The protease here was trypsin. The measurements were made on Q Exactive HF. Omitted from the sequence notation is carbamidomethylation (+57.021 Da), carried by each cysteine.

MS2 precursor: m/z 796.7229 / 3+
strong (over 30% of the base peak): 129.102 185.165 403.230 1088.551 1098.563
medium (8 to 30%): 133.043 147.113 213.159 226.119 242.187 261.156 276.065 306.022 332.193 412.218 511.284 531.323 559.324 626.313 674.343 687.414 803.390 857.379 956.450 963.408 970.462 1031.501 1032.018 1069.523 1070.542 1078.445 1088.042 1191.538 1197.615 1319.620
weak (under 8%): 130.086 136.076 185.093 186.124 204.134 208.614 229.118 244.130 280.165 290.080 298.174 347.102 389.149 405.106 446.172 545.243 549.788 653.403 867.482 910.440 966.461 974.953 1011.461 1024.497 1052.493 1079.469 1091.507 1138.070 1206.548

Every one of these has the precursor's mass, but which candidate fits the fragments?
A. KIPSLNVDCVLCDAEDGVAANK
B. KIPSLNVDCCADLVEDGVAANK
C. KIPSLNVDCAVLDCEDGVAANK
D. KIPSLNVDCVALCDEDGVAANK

Best fit: C
Matching the b and y ions to the spectrum gives 11 for A, 11 for B, 17 for C and 14 for D.

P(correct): 99%
Matched peaks: 129.10 is y1-H2O | 403.23 is y4 | 1098.56 is b10 | 1078.45 is y10 | 1191.54 is y11 | 332.19 is y3 | 559.32 is y6 | 261.16 is y2 | 674.34 is y7 | 626.31 is int(PSLNVD) | 1197.62 is b11 | 133.04 is immonium C(cam) | 963.41 is y9 | 147.11 is y1 | 412.22 is int(PSLN) | 803.39 is y8 | 242.19 is b2 | 405.11 is int(DCE) | 867.48 is b8 | 280.17 is y6^2+ | 298.17 is int(IPS) | 244.13 is y2-NH3 | 549.79 is b10^2+ | 130.09 is y1-NH3 | 446.17 is int(VDCA) | 389.15 is int(LDC) | 653.40 is b6 | 347.10 is int(DCA)